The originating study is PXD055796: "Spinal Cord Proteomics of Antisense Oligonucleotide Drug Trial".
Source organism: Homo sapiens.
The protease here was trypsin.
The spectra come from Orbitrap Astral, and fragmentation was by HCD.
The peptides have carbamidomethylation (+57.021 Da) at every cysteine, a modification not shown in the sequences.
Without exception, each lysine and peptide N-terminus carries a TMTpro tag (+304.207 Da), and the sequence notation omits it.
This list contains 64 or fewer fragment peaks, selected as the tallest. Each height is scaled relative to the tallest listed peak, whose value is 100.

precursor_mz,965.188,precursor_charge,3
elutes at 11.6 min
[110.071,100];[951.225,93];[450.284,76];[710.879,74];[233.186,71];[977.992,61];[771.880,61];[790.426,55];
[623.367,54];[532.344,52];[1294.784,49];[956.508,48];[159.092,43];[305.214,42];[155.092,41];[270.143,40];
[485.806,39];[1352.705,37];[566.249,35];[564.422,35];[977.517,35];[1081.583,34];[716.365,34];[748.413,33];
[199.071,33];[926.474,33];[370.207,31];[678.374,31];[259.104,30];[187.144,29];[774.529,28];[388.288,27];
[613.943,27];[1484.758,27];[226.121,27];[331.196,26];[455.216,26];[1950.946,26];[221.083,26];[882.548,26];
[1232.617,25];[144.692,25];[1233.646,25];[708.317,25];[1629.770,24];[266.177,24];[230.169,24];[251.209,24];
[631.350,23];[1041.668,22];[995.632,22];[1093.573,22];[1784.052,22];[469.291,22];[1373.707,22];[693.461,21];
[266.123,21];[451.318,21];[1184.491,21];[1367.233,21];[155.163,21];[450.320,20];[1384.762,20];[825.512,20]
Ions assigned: y1 +K 451.318 | y4 +NFI 825.512 | y5 +G 882.548 | y6 +I 995.632 | b2 +IN 532.344 | b4 +ES 748.413 | b6 +TQ 977.517 | b10++ 771.880 | y3-H2O 693.461 | H immonium 110.071 | W immonium 159.092 | intact tag 305.214
Best candidate: INESTQNWHQLENIGNFIK
Certainty: fairly high, 90%
Runners-up: none in contention
Modified residues: only the fixed ones | Formula: C117[13C]14H203N31[15N]4O38 | Monoisotopic mass: 2892.5379 Da | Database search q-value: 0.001 | Source protein: Calponin-1 (CNN1, P51911)